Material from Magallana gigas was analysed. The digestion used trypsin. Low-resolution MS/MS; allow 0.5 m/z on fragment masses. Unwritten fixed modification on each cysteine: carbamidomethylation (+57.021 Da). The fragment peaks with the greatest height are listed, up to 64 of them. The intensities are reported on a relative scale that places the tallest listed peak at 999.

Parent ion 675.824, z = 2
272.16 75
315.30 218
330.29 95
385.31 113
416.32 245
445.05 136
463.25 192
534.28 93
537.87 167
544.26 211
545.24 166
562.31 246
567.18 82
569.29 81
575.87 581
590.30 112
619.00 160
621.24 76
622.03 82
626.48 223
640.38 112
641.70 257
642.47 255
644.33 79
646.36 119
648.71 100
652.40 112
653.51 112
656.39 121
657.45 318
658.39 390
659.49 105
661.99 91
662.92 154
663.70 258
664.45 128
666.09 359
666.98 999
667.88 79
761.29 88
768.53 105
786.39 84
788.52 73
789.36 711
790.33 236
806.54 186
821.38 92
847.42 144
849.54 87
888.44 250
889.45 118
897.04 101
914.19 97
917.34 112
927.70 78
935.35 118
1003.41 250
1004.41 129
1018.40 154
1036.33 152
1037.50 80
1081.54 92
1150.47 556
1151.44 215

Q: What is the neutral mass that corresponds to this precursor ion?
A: 1349.633 Da; that is (m/z − 1.00728) times 2.

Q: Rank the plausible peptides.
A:
* VTFDVDEETPAK (0.99)

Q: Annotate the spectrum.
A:
| m/z | ion |
|---|---|
| 315.30 | y3 |
| 330.29 | b3-H2O |
| 416.32 | y4 |
| 445.05 | y8(2+) or b4-H2O |
| 463.25 | b4 |
| 534.28 | a5 |
| 544.26 | b5-H2O |
| 562.31 | b5 |
| 575.87 | y10(2+) |
| 626.48 | y11(2+) |
| 666.98 | prec-H2O(2+) |
| 788.52 | b7-H2O |
| 789.36 | y7 |
| 790.33 | y7+i |
| 806.54 | b7 |
| 888.44 | y8 |
| 889.45 | y8+i |
| 917.34 | b8-H2O |
| 935.35 | b8 |
| 1003.41 | y9 |
| 1004.41 | y9+i |
| 1018.40 | b9-H2O |
| 1036.33 | b9 |
| 1037.50 | b9+i |
| 1150.47 | y10 |
| 1151.44 | y10+i |